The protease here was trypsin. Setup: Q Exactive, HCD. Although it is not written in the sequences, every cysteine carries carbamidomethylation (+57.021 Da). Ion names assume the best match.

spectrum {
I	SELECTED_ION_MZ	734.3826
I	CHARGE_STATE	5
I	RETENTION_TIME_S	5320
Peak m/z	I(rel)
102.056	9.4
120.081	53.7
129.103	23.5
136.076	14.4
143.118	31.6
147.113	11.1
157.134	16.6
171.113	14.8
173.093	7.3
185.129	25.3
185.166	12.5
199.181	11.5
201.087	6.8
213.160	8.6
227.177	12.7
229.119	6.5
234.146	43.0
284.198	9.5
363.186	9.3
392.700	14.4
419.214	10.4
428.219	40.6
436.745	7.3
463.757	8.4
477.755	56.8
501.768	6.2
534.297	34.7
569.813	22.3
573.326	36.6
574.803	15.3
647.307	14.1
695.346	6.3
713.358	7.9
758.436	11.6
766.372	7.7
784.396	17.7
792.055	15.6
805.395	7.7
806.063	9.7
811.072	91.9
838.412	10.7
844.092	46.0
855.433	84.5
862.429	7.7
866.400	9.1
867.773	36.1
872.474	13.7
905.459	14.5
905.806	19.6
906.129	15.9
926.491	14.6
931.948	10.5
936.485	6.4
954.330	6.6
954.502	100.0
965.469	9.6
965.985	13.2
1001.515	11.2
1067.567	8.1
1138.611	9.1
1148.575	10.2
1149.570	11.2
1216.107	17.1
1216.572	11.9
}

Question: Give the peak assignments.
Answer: 102.056 = a1, 120.081 = imm F, 129.103 = y1-H2O, 143.118 = int. AV-CO, 147.113 = y1, 157.134 = int. AI-CO, 171.113 = int. AV, 173.093 = a2, 185.129 = int. AI, 185.166 = int. VI-CO, 201.087 = b2, 213.160 = int. VI, 229.119 = int. EV, 234.146 = y2, 284.198 = int. AVI, 363.186 = y3, 392.700 = b8++, 419.214 = b9-H2O++, 428.219 = b9++, 436.745 = y8++, 477.755 = b10++, 534.297 = b11++, 569.813 = b12++, 573.326 = y5, 574.803 = y10++, 695.346 = b7-H2O, 713.358 = b7, 758.436 = y7, 766.372 = b8-H2O, 784.396 = b8, 792.055 = y22+++, 811.072 = y23+++, 838.412 = b9-NH3, 844.092 = y24+++, 855.433 = b9, 867.773 = y25+++, 872.474 = y8, 905.459 = y26+++, 936.485 = b10-H2O, 954.502 = b10, 965.985 = y17++, 1001.515 = y9, 1067.567 = b11, 1138.611 = b12, 1148.575 = y10, 1149.570 = y10 13C, 1216.107 = y23++

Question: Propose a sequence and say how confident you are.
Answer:
  EAIRDGAAAVIAVGGDGTLHEVVNGFFENGKPIESK (0.99)